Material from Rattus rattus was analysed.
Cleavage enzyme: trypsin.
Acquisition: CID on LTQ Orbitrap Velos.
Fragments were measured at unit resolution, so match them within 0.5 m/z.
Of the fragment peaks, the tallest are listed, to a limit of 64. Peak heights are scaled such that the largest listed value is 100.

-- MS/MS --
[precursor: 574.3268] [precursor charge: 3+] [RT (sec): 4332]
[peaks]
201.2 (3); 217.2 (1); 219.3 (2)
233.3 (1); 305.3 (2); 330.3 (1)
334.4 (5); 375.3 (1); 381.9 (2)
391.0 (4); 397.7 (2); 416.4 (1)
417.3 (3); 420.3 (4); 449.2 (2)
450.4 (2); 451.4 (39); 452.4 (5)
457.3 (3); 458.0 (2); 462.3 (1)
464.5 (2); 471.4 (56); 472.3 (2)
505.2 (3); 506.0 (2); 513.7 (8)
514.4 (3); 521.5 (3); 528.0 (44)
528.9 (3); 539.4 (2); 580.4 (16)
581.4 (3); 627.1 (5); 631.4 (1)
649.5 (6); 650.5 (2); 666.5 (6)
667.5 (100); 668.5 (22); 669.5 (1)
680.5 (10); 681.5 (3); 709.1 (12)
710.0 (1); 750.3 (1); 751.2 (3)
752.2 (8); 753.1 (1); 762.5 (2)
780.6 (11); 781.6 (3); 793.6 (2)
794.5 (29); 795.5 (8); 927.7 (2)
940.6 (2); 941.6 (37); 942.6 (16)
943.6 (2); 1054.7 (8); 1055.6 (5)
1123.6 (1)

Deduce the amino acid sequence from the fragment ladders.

Precursor neutral mass is 1719.959 Da (m/z 574.3268, charge state 3+).

y ions in order from the C-terminus, measured from water plus a proton (19.018):
y1 451.4: +432.4 = K(+304.21)
y2 580.4: +129.0 = E
y3 667.5: +87.1 = S
y4 780.6: +113.1 = L/I
y5 927.7: +147.1 = F
Gap from the last y ion to MH+: 793.3 = a gap that could be G + K(+304.21), after taking off the terminal +304.21

Take a proton (1.007) as the start and read the b series from the N-terminus:
b1 420.3: +419.3 = D with the terminal +304.21
b3 680.5: +260.2 = a gap that could be E + M, or F + L/I, or L/I + M(+15.99), or P + Y
b4 794.5: +114.0 = N
b5 941.6: +147.1 = F
b6 1054.7: +113.1 = L/I
Spacing between the final b ion and MH+ minus water: 648.3 = an unassigned stretch

So far the sequence reads [iTRAQ8plex]-D[gap 260.2]NFLSEK[iTRAQ8plex], with masses in place of the unread parts. L is written for L/I.

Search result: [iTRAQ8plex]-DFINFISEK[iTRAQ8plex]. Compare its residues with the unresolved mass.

FI accounts for the 260.2 gap (calc. 260.152).
The peptide's calculated mass is 1719.966 Da.

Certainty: near certain, 99%
What each peak is:
y3²⁺ 334.4
y4²⁺ 391.0
b4²⁺ 397.7
b1 420.3
y1 451.4
y1+i 452.4
y5²⁺ 464.5
b5²⁺ 471.4
y6²⁺ 521.5
b6²⁺ 528.0
a2 539.4
y2 580.4
y2+i 581.4
b8-H2O²⁺ 627.1
y3-H2O 649.5
y3-H2O+i 650.5
y3 667.5
y3+i 668.5
b3 680.5
b3+i 681.5
y4 780.6
y4+i 781.6
b4 794.5
b4+i 795.5
y5 927.7
b5 941.6
b5+i 942.6
b6 1054.7
b6+i 1055.6